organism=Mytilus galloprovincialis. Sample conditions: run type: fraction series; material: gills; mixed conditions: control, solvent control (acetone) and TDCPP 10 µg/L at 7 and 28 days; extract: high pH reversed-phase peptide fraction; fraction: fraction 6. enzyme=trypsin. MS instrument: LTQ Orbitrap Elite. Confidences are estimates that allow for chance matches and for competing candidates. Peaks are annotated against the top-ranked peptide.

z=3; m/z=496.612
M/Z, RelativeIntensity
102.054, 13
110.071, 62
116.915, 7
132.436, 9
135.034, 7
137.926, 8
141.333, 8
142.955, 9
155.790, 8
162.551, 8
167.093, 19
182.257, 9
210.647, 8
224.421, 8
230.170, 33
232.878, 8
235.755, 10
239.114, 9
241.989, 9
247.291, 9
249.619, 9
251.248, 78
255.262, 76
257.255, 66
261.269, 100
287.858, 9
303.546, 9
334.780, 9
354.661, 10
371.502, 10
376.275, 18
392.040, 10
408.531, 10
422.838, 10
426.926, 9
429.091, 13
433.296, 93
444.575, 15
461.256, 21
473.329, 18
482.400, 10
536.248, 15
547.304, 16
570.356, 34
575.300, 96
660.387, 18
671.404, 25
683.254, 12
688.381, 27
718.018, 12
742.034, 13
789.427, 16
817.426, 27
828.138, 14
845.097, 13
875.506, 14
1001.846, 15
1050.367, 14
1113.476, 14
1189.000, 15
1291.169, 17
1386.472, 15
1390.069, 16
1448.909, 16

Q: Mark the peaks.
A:
* 376.275 = y1 +K[+229.1629]
* 433.296 = y2 +G
* 570.356 = y3 +H
* 671.404 = y4 +T
* 461.256 = b3 +[+229.1629]-GSS
* 575.300 = b4 +N
* 688.381 = b5 +L
* 817.426 = b6 +E
* 547.304 = a4
* 660.387 = a5
* 789.427 = a6
* 102.054 = immonium E
* 110.071 = immonium H
* 230.170 = cleaved tag

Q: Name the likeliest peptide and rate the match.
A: [+229.1629]-GSSNLETHGK[+229.1629] (confident)

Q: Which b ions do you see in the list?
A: b3, b4, b5 and b6.